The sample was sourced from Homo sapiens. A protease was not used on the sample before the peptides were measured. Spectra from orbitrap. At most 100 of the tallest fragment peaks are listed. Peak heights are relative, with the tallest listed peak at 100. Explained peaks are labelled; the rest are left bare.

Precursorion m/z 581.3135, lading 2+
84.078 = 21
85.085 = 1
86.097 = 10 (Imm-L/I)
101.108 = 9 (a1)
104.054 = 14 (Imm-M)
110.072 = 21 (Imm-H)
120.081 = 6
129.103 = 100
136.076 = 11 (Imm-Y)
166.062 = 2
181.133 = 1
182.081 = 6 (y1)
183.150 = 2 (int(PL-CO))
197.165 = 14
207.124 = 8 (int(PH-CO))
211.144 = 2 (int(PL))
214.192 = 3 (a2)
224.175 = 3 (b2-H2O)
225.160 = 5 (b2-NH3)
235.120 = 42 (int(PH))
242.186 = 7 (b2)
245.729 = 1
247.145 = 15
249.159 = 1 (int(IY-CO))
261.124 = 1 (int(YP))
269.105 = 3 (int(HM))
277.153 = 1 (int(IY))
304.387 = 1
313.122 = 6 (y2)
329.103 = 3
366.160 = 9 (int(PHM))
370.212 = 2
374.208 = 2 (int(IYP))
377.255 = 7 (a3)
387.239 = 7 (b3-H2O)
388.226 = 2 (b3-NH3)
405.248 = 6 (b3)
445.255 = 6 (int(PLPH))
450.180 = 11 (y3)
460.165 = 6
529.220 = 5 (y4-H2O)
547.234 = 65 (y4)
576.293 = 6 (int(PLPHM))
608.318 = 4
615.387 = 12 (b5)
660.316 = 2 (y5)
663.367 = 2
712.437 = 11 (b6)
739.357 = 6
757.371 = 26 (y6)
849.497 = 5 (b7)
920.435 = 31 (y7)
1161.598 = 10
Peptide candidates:
  KIYPLPHMY, probability 99%
Elemental formula: C57H84N12O12S
Precursor mass error: +6.2 ppm
Share of listed intensity explained: 66%
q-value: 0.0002
Protein's organism: Homo sapiens
Measured neutral mass: 1160.612 Da
Stretches of unproven order: K1-I2